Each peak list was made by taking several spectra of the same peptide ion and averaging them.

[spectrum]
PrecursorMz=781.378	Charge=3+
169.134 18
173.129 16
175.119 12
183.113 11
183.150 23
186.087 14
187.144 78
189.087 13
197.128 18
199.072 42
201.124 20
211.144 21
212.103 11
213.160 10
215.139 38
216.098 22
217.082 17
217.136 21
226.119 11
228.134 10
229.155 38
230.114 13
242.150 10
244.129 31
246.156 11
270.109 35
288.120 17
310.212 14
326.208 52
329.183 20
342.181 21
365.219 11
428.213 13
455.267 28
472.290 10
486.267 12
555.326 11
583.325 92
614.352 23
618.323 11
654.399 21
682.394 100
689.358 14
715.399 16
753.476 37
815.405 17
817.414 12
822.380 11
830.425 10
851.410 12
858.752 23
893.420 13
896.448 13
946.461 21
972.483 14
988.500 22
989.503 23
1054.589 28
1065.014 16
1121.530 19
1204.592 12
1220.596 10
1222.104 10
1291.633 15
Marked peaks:
* 822.380 = y6
* 893.420 = y7
* 1121.530 = y9
* 1220.596 = y10
* 1291.633 = y11
* 201.124 = b2
* 988.500 = y8-H2O
* 183.113 = b2-H2O
* 173.129 = a2
* 989.503 = y8-H2O M+1
Peptide: VTSEEQYTIAVDLAFEFDHK [very likely, 90%]
Bonds covered: 6 of 19

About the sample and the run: The sample originates from Escherichia coli. MS2 fragmentation method: HCD.